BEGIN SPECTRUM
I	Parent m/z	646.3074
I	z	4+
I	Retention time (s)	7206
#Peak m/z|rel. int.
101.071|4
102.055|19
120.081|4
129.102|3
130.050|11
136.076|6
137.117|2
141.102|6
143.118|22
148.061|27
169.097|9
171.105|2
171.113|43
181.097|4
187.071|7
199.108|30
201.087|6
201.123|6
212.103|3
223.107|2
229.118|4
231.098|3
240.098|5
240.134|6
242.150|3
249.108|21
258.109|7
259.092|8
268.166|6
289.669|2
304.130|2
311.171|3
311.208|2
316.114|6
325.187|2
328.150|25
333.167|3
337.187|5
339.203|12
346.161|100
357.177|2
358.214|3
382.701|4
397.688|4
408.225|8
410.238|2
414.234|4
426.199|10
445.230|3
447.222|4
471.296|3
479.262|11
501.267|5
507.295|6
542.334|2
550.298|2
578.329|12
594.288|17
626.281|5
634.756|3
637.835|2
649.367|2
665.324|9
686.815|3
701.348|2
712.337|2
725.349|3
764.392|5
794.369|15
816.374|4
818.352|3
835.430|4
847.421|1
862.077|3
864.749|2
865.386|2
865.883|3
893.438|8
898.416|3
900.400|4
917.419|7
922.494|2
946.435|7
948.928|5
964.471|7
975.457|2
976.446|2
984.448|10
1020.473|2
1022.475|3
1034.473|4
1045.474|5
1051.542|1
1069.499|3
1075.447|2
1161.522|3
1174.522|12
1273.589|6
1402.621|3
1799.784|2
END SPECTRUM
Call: VAPAPAAADAEVEQTDAESKDAVPTE
Certainty: 0.99
Formula: C108H172N28O45; Monoisotopic mass: 2581.2031 Da; Precursor error: -1.0 ppm; Matched intensity: 68%; Backbone bonds with an ion: 15 of 25; Protein: A-kinase anchor protein 8 (AKAP8, O43823); Residues: 667-692; Observed mass: 2581.200 Da; Order not shown by the fragments: V1-A2, P5-A6, V12-T15, D16-A17, E18-A22
Explained peaks: 101.071 [imm. Q] | 102.055 [imm. E] | 130.050 [y1-H2O] | 141.102 [AP-CO internal] | 143.118 [a2] | 148.061 [y1] | 169.097 [AP internal] | 171.113 [b2] | 181.097 [PT-H2O internal] | 187.071 [AD internal] | 199.108 [PT internal] | 201.087 [AE internal] | 201.123 [EV-CO internal] | 229.118 [EV internal] | 231.098 [y2-H2O] | 240.098 [EQ-H2O internal] | 240.134 [APA internal] | 249.108 [y2] | 258.109 [EQ internal] | 268.166 [b3] | 311.171 [APAA internal] | 311.208 [a4] | 316.114 [DAE internal] | 328.150 [y3-H2O] | 337.187 [APAP internal] | 339.203 [b4] | 346.161 [y3] | 357.177 [VEQ internal] | 408.225 [PAPAA internal] | 414.234 [KDAV internal] | 426.199 [PAAAD internal] | 445.230 [y4] | 479.262 [PAPAAA internal] | 507.295 [b6] | 578.329 [b7] | 649.367 [b8] | 686.815 [y13-H2O^2+] | 764.392 [b9] | 835.430 [b10] | 865.386 [y16-H2O^2+] | 865.883 [y16-NH3^2+] | 964.471 [b11] | 975.457 [y9] | 1069.499 [b22^2+] | 1161.522 [y11]

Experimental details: The origin of the sample is Homo sapiens. Fragmentation = HCD.